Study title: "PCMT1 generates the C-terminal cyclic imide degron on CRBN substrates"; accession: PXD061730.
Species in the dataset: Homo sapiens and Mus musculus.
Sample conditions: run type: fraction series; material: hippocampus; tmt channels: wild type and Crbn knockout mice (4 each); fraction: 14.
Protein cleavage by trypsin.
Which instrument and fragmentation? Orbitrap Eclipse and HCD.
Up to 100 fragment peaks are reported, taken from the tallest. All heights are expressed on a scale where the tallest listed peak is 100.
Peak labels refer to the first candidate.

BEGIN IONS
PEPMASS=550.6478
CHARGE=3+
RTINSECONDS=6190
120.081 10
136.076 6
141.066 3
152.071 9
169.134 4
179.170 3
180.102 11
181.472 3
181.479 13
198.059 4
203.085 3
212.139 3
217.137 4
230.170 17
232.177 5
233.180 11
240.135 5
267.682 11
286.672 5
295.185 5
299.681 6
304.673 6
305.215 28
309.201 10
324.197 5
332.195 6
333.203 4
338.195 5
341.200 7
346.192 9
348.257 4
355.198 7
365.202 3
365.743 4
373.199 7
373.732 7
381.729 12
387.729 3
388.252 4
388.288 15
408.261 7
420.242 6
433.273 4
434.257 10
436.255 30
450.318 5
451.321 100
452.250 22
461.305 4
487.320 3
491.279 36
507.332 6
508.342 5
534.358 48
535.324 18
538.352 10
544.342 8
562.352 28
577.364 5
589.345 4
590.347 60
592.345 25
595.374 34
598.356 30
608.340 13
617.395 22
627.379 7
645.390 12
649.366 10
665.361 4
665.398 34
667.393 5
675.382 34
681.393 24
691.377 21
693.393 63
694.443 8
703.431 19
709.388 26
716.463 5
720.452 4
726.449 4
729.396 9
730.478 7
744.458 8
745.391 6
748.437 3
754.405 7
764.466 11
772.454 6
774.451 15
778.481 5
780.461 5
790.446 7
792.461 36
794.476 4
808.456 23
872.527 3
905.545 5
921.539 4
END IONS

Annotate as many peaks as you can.
451.321 -> y1 +K(+304.21), 598.356 -> y2 +M(+15.99), 299.681 -> y2²⁺, 745.391 -> y3 +M(+15.99), 373.199 -> y3²⁺, 436.255 -> b1 +(+304.21)-M, 535.324 -> b2 +V, 592.345 -> b3 +G, 693.393 -> b4 +T, 792.461 -> b5 +V, 905.545 -> b6 +I, 534.358 -> y2-CH4SO, 267.682 -> y2-CH4SO²⁺, 681.393 -> y3-CH4SO, 341.200 -> y3-CH4SO²⁺, 794.476 -> y4-CH4SO, 675.382 -> b4-H2O, 774.451 -> b5-H2O, 408.261 -> a1, 507.332 -> a2, 665.398 -> a4, 764.466 -> a5, 305.215 -> intact tag

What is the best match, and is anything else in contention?
(+304.21)-MVGTVIM(+15.99)M(+15.99)K(+304.21) - 0.95

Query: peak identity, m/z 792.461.
You are looking at b5 at m/z 792.461, which corresponds to the first 5 residues (MVGTV), charge 1+.

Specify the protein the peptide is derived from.
Visinin-like protein 1 (VSNL1, P62760, Homo sapiens), residues 131 to 139 (shared; other genes: 1).

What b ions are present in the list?
b1, b2, b3, b4, b5 and b6.

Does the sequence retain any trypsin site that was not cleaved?
No, none.